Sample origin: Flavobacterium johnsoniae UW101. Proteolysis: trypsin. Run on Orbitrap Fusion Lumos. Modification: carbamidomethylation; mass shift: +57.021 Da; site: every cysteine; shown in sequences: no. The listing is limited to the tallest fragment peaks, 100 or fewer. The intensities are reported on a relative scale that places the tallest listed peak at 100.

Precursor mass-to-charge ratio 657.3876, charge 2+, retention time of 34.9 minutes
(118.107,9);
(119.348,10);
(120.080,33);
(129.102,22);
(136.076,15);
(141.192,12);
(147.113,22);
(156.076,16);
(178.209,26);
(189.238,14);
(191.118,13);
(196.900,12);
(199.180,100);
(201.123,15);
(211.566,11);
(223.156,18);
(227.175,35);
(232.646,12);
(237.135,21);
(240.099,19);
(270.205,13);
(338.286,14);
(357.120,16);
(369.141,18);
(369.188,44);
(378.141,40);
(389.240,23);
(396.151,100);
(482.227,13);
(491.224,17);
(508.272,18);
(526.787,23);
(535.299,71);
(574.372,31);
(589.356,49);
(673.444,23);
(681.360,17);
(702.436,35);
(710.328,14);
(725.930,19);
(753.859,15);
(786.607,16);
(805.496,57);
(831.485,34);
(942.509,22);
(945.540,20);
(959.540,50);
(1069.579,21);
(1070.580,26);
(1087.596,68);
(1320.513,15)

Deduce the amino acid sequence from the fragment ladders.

Taking the precursor at m/z 657.3876 with its charge of 2+, we get a neutral mass of 1312.761 Da.

y-ion series, C-terminus onward, starting at 19.018 (water plus a proton):
y1 147.113: +128.095 = K
y3 389.240: +242.127 = possibly E + L/I, or K + N (order not shown)
y5 589.356: +200.116 = possibly L/I + S, or T + V (order not shown)
y6 702.436: +113.080 = L/I
y7 831.485: +129.049 = E
y8 959.540: +128.055 = Q
y9 1087.596: +128.056 = Q
Subtracting the last y ion from MH+: 226.17 = tentatively L/I + L/I

These singly charged ions give only part of the sequence: (226.17 Da)QQEL(200.116 Da)(242.127 Da)K. L = Leu or Ile.

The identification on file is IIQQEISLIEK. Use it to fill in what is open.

- II: calculated 226.168, observed 226.17
- SL: calculated 200.116, observed 200.116
- IE: calculated 242.127, observed 242.127
Whole peptide: calculated 1312.760 Da, measured 1312.761.

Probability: 99%
Labelled peaks: 147.113 [y1], 389.240 [y3], 589.356 [y5], 702.436 [y6], 831.485 [y7], 959.540 [y8], 1087.596 [y9], 227.175 [b2], 129.102 [y1-H2O], 942.509 [y8-NH3], 1069.579 [y9-H2O], 1070.580 [y9-NH3], 535.299 [y9-H2O++], 199.180 [a2], 201.123 [int. IS]